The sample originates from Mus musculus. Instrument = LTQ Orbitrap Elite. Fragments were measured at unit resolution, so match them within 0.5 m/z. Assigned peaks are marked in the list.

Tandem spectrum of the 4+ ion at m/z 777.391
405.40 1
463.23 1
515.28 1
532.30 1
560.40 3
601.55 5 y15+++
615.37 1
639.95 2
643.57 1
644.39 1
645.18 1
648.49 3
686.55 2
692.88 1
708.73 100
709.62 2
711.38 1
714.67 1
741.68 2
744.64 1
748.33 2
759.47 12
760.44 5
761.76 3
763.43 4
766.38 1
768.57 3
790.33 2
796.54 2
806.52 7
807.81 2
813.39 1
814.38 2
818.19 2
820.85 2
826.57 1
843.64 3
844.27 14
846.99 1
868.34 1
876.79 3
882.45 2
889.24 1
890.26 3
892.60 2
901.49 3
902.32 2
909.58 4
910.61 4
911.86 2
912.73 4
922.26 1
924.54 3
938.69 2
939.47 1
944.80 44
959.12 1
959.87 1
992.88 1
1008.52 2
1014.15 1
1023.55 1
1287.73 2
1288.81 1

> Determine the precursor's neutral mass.
The neutral mass is 3105.535 Da, from (m/z − 1.00728) × 4.

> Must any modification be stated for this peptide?
Yes. Modification(s): carbamidomethylation on C25.

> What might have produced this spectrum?
EFPGFLENQKDPLAVDKIMKDLDQC(+57.02)R
How sure: 99%

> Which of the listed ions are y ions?
y15.

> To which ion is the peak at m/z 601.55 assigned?
The peak at m/z 601.55 is assigned to y15+++, which represents the last 15 residues (PLAVDKIMKDLDQCR), charge 3+.